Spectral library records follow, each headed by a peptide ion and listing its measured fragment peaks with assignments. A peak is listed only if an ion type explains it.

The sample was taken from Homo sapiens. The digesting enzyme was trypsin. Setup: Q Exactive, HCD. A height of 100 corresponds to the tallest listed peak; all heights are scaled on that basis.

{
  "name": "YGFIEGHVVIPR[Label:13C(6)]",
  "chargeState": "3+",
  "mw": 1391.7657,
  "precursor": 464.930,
  "msms": [[110.072,12,"imm H"],[120.081,43,"imm F"],[136.076,100,"imm Y"],[177.103,6,"internal GF-CO"],[193.096,7,"a2"],[195.089,4,"internal GH"],[205.097,7,"internal GF"],[221.094,10,"b2"],[243.136,3,"internal IE"],[261.164,6,"y2-NH3"],[278.193,15,"y2"],[363.739,9,"y6(2+)"],[391.277,9,"y3"],[392.251,7,"y7(2+)"],[456.772,9,"y8(2+)"],[490.345,21,"y4"],[513.313,11,"y9(2+)"],[586.846,7,"y10(2+)"],[589.415,20,"y5"],[615.359,12,"y11(2+)"],[726.470,7,"y6"],[783.490,14,"y7"],[912.536,20,"y8"]]
}
Match probability: 99%

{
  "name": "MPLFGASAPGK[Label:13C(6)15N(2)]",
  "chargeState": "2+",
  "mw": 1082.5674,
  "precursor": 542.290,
  "msms": [[104.053,56,"imm M"],[120.081,48,"imm F"],[137.116,12,"y1-H2O"],[155.127,16,"y1"],[183.149,46,"internal PL-CO"],[201.106,14,"a2"],[211.144,36,"internal PL"],[229.100,16,"b2"],[309.201,100,"y3"],[342.184,34,"b3"],[358.211,17,"internal PLF"],[380.239,12,"y4"],[476.773,49,"y10(2+)"],[595.329,40,"y7"],[742.398,68,"y8"],[855.472,22,"y9"],[952.525,15,"y10"]]
}
Match probability: 99%

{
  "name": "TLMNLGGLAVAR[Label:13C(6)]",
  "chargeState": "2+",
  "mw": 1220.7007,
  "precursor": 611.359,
  "msms": [[104.053,19,"imm M"],[157.134,10,"internal LA-CO"],[181.139,10,"y1"],[185.128,10,"internal LA"],[187.144,97,"a2"],[197.129,16,"b2-H2O"],[200.140,6,"internal NL-CO"],[215.139,56,"b2"],[228.134,13,"internal NL"],[246.091,18,"internal MN"],[252.177,7,"y2"],[346.180,5,"b3"],[359.175,7,"internal LMN"],[422.284,11,"y4"],[460.223,6,"b4"],[573.309,5,"b5"],[592.388,16,"y6"],[649.409,100,"y7"],[762.494,33,"y8"],[859.514,6,"y9-NH3"],[876.537,50,"y9"],[990.552,9,"y10-NH3"],[1007.578,50,"y10"]]
}
Match probability: 99%

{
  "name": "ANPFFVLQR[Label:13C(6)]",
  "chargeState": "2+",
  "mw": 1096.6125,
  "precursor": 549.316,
  "msms": [[101.071,13,"imm Q"],[120.081,65,"imm F"],[169.061,24,"b2-NH3"],[181.139,25,"y1"],[186.088,34,"b2"],[217.134,73,"internal PF-CO"],[242.151,9,"internal LQ"],[245.129,35,"internal PF"],[266.115,8,"b3-NH3"],[309.197,8,"y2"],[392.197,13,"internal PFF"],[422.284,29,"y3"],[456.773,23,"y7(2+)"],[521.350,41,"y4"],[668.419,100,"y5"],[815.487,58,"y6"],[912.542,70,"y7"]]
}
Match probability: 99%

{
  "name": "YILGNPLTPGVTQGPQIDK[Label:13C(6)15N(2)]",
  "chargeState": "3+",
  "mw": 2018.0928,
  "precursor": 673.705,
  "msms": [[101.071,21,"imm Q"],[136.076,87,"imm Y"],[137.117,14,"y1-H2O"],[155.082,41,"internal PG"],[155.127,21,"y1"],[183.150,24,"internal PL-CO"],[199.181,65,"internal IL-CO"],[211.145,23,"internal PL"],[227.176,34,"internal IL"],[249.160,100,"a2"],[254.150,24,"internal PGV"],[270.153,28,"y2"],[277.156,45,"b2"],[285.157,13,"internal LGN"],[312.192,23,"internal PLT"],[561.303,38,"b5"],[574.315,77,"y11(2+)"],[608.353,26,"y5"],[658.353,13,"b6"],[665.373,72,"y6"],[776.396,14,"y7-NH3"],[793.425,17,"y7"],[894.476,53,"y8"],[1050.567,27,"y10"],[1147.620,84,"y11"],[1248.654,14,"y12"]]
}
Match probability: 99%